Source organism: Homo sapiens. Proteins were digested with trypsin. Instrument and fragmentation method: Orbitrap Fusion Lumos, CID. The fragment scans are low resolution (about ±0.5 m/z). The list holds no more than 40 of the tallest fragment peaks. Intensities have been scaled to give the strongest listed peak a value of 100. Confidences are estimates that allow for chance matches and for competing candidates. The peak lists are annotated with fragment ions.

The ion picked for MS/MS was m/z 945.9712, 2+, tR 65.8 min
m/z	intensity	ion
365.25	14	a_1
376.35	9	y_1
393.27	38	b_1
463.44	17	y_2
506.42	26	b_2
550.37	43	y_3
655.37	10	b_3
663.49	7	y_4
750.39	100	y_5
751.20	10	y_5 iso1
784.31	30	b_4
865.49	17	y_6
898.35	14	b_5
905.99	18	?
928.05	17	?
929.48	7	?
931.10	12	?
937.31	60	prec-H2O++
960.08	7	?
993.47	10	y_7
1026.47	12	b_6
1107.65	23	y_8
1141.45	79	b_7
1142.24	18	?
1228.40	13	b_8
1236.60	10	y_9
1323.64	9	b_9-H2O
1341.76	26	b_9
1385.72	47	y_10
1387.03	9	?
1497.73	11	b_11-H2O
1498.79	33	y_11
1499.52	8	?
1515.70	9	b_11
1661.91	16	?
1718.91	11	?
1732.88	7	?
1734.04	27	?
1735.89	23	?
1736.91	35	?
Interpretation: (tmt)-YIC(mmts)ENQDSISSK(tmt) (prob. 99%)
Theoretical neutral mass: 1889.9269 Da | Error: +0.5 ppm | Bonds covered: 11 of 11 | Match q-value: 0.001 | Neutral mass: 1889.928 Da | Order taken from the database: none